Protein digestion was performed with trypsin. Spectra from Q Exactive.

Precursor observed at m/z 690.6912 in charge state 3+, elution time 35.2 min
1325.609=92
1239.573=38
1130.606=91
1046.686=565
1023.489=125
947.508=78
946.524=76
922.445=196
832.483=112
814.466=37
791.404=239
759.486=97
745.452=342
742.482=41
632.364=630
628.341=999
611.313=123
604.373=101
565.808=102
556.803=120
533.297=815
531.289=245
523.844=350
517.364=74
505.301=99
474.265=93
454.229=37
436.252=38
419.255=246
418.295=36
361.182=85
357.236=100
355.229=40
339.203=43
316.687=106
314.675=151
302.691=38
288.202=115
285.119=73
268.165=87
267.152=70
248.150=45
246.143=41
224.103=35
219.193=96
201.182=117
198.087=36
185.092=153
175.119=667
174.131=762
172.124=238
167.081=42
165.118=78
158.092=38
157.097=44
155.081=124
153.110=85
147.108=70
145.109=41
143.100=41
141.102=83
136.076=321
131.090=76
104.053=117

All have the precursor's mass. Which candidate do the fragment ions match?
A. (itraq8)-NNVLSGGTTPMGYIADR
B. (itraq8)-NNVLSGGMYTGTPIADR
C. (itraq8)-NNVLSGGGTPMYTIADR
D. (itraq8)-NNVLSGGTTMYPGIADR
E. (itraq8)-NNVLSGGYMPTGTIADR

Select D ((itraq8)-NNVLSGGTTMYPGIADR). How many b and y ions match? 12 for A, 10 for B, 10 for C, 16 for D and 10 for E.

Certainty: very strong, 99%
Fragment assignments:
175.119	y(1)
361.182	y(3)
474.265	y(4)
531.289	y(5)
628.341	y(6)
314.675	y(6)++
791.404	y(7)
922.445	y(8)
1023.489	y(9)
1325.609	y(13)
419.255	b(1)
533.297	b(2)
632.364	b(3)
745.452	b(4)
832.483	b(5)
946.524	b(7)
158.092	y(1)-NH3
611.313	y(6)-NH3
814.466	b(5)-H2O
1130.606	b(9)-H2O
505.301	a(2)
604.373	a(3)
155.081	internal PG
268.165	internal PGI
339.203	internal PGIA
454.229	internal PGIAD
104.053	imm(M)
136.076	imm(Y)